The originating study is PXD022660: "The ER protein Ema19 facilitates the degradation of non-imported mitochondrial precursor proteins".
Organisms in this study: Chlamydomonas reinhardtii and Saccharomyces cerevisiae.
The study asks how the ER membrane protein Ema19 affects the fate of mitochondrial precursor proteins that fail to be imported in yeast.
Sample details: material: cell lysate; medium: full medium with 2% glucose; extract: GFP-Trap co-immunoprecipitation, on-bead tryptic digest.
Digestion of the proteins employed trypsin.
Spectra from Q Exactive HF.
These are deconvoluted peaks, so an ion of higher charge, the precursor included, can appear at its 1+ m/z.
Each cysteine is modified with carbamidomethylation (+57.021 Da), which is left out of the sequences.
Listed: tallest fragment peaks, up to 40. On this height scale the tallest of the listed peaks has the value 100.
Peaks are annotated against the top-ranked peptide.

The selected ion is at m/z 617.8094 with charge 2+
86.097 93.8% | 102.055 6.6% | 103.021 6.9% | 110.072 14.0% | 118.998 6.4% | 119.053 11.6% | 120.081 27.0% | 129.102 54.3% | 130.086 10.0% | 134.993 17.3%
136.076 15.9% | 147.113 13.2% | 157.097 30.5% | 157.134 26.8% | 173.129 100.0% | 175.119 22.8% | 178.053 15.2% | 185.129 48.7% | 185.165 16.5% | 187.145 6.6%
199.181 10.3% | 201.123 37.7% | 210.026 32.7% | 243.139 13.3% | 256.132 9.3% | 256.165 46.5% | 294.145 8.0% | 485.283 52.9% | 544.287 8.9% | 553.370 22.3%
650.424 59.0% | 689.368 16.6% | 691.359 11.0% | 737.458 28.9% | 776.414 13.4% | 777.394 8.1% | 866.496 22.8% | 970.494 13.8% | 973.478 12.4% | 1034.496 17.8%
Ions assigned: 86.097 (immonium L/I), 102.055 (immonium E), 110.072 (immonium H), 120.081 (immonium F), 129.102 (y1-H2O), 130.086 (y1-NH3), 147.113 (y1), 173.129 (a2), 201.123 (b2), 294.145 (y2), 544.287 (y4), 691.359 (y5), 970.494 (y8-CH4SO), 1034.496 (y8)
Candidates, best first: {"SIEDVFHLM[Oxidation]K": "99%"}
Mods: oxidation on M9 | Formula: C55H87N13O17S | Error: -1.7 ppm | Intensity explained: 42% | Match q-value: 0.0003 | Taxon: Saccharomyces cerevisiae | Residues whose order the peaks leave open: S1-I2, E3-V5, H7-L8